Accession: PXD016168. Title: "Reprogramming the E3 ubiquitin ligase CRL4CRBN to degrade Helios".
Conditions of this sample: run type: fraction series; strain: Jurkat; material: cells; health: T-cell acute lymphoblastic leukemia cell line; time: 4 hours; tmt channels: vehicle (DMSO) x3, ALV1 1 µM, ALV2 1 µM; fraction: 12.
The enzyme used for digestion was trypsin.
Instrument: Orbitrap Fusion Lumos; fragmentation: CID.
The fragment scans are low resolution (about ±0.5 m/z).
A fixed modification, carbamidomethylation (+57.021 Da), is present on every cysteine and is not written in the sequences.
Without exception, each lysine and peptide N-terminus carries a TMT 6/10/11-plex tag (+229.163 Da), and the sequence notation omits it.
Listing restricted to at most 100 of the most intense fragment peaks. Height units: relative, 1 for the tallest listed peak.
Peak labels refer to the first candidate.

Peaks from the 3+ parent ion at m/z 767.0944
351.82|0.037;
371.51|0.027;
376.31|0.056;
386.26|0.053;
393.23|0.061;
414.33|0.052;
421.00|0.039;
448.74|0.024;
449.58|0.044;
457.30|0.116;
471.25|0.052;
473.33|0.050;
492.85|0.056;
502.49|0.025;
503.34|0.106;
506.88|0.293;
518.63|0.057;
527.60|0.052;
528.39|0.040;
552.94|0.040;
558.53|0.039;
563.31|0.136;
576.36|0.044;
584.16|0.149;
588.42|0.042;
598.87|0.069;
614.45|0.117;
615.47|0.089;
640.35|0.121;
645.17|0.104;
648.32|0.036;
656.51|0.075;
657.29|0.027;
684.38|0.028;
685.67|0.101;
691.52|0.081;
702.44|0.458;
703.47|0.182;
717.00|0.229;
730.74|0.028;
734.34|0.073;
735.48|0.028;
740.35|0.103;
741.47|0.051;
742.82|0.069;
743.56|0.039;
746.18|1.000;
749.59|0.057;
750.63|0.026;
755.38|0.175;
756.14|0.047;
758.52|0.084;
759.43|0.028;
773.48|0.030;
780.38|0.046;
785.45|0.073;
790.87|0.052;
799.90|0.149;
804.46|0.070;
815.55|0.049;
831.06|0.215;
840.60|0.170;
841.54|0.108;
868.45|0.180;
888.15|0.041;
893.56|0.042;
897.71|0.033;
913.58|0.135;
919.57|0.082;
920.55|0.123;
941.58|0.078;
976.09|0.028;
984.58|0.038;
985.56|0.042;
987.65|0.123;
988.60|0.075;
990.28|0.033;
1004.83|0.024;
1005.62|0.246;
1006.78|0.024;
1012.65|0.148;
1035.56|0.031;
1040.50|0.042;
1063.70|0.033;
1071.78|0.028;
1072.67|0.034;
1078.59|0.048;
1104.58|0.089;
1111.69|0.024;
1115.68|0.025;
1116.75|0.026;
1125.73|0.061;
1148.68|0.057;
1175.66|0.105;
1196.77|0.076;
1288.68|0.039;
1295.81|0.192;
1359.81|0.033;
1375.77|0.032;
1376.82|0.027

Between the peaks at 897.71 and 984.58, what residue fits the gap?
The spacing comes out at 86.87. That corresponds to serine (S), residue mass 87.03.

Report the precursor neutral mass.
From (m/z − 1.00728) × 3 we get 2298.261 Da.

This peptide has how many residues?
Peptide length = 18 residues.

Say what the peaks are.
376.31 y1; 702.44 y4; 987.65 y7; 1115.68 y8; 414.33 b2; 840.60 b6; 897.71 b7; 984.58 b8; 1071.78 b9; 685.67 b12(2+); 799.90 b14(2+); 473.33 y2-H2O; 913.58 y6-NH3; 584.16 b10-H2O(2+); 703.47 y4 iso1; 841.54 b6 iso1; 988.60 y7 iso1

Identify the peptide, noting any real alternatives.
AIQQAVGSSLQGDLPNDK [0.99]

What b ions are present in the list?
b2, b6, b7, b8, b9, b12 and b14.

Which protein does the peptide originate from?
Splicing factor, arginine/serine-rich 19 (SCAF1, Q9H7N4), residues 38 to 55.